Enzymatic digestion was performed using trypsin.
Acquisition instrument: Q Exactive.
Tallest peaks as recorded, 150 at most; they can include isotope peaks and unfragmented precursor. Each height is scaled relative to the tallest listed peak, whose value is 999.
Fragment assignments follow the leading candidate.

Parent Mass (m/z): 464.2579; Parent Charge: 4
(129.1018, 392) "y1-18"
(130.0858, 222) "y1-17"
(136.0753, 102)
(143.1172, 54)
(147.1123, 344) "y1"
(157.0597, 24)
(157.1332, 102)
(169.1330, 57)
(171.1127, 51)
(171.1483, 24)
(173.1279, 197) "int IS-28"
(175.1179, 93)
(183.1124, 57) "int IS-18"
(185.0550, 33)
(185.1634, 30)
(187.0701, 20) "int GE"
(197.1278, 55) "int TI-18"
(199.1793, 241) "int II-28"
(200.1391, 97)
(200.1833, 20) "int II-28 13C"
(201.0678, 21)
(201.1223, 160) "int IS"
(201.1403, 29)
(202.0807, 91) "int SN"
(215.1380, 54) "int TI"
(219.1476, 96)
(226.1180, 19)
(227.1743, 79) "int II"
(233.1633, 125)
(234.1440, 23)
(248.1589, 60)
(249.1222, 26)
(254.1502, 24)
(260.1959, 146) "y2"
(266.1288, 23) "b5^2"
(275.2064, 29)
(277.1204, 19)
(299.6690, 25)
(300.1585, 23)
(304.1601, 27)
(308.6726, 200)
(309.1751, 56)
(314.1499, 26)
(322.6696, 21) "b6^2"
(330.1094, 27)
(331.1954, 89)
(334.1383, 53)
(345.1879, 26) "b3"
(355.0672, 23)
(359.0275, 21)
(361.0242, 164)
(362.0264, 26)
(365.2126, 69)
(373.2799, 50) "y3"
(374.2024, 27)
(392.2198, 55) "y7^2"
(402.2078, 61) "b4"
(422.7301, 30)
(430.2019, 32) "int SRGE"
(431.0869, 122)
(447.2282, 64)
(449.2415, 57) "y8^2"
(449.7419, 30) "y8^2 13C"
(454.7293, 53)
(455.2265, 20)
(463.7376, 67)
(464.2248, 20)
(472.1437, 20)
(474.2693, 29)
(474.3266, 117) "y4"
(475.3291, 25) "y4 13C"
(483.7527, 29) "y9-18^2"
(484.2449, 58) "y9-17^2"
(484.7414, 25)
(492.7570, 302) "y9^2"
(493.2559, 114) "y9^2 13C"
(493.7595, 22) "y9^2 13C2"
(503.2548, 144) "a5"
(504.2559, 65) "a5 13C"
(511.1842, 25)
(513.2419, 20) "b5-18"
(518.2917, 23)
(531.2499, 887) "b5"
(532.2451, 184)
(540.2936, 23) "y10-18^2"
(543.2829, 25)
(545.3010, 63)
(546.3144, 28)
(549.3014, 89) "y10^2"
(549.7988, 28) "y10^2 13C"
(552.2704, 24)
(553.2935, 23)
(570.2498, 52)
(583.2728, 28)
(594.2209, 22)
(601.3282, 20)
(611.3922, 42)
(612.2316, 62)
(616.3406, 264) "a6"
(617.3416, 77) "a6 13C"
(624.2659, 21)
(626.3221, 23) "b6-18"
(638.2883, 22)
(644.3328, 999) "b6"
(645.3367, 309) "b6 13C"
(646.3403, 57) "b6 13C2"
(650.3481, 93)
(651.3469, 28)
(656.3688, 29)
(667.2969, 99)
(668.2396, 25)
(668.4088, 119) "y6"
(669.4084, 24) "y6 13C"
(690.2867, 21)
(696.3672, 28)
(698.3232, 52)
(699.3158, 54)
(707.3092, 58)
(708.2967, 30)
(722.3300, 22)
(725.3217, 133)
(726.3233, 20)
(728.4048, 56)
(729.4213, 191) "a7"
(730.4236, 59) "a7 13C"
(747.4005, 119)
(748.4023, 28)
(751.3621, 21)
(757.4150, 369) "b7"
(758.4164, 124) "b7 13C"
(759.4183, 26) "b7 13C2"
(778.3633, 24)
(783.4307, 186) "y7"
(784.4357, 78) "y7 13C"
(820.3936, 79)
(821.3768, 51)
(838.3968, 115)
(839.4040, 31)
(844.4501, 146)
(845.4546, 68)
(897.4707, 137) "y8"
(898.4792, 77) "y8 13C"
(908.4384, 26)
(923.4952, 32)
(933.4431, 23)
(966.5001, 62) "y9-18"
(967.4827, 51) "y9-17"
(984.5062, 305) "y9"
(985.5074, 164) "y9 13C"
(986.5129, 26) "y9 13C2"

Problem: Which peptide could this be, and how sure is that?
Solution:
1) TSRGEIIISNDGHTILK | 0.99

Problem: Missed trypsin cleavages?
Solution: Uncut after R3; total 1.

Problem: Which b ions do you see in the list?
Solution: b3, b4, b5, b6 and b7.